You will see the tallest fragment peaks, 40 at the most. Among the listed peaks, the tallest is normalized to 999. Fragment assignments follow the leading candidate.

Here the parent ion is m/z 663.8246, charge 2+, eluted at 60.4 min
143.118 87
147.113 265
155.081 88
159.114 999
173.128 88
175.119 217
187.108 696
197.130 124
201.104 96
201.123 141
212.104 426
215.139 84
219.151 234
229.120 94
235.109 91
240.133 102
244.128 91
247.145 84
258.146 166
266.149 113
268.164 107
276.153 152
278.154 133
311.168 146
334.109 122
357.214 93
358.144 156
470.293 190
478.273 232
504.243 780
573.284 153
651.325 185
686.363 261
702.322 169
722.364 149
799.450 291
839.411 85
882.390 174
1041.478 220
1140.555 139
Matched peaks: y1 +K at 147.113; y2 +M at 278.154; y4 +SI at 478.273; y7 +MMV at 839.411; y9 +SD at 1041.478; y10 +V at 1140.555; b2 +SV at 187.108; b3-H2O at 268.164; a2 at 159.114; SDM internal at 334.109
Leading candidate: SVVSDMMVSIMK, confident
PTMs: none
Calculated mass: 1325.6393 Da
Mass error: -3.5 ppm
Backbone bonds with an ion: 6 of 11
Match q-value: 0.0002
Source protein: A-kinase anchor protein 3 (AKAP3, O75969)
Residues: 291-302
Neutral mass: 1325.635 Da

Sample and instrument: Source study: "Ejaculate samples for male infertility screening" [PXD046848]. The sample originates from Homo sapiens. Recorded for this sample: material: whole ejaculate; clinical group: healthy normozoospermic fertile. Peptides were produced with trypsin as the protease. Run on Q Exactive HF.